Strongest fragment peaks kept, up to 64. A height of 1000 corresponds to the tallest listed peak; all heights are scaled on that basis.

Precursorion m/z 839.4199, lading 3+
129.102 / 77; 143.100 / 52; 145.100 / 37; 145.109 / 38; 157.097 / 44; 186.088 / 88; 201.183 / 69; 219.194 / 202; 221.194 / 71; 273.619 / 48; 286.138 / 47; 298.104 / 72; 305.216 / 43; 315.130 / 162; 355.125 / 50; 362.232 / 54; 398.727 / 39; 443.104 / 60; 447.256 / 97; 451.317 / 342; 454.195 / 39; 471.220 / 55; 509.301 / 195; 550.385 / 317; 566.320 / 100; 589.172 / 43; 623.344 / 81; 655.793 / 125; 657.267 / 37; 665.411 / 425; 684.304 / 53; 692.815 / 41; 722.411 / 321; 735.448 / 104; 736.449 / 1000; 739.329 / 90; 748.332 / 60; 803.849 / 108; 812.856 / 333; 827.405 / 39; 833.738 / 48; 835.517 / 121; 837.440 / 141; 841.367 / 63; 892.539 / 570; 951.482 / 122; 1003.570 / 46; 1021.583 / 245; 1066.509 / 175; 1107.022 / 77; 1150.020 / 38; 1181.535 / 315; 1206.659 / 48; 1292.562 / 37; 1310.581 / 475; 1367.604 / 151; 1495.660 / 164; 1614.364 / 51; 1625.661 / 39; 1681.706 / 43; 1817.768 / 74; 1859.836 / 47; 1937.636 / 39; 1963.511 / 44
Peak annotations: 451.317 is y1; 550.385 is y2; 665.411 is y3; 736.449 is y4; 835.517 is y5; 892.539 is y6; 1021.583 is y7; 1206.659 is y9; 362.232 is b1; 509.301 is b2; 566.320 is b3; 623.344 is b4; 722.411 is b5; 837.440 is b6; 951.482 is b7; 1066.509 is b8; 1181.535 is b9; 1310.581 is b10; 1367.604 is b11; 1495.660 is b12; 1681.706 is b14; 1003.570 is y7-H2O; 1292.562 is b10-H2O; 833.738 is parent-NH3^3+; 129.102 is GV-CO internal; 157.097 is GV internal; 186.088 is GQ internal; 286.138 is EGV internal; 315.130 is EGQ internal; 305.216 is cleaved tag
Proposed sequence: [iTRAQ8plex]-GFGGVDNDDEGQEGVADVK[iTRAQ8plex]
Reliability: 99%
Mods: an iTRAQ 8-plex tag on the N-terminus and an iTRAQ 8-plex tag on K19 | Formula: C92[13C]14H166N28[15N]2O40 | Error: +3.6 ppm | Bonds covered: 18 of 18 | Order not fixed by the main ion series: none

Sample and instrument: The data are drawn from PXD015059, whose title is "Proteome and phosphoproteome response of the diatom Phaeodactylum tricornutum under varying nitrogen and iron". The biological material was derived from Phaeodactylum tricornutum. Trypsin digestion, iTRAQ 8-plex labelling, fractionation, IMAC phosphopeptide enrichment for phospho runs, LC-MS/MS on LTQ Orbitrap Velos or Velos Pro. Sample conditions: material: cells; fraction: fraction 2. These spectra were measured on LTQ Orbitrap Velos.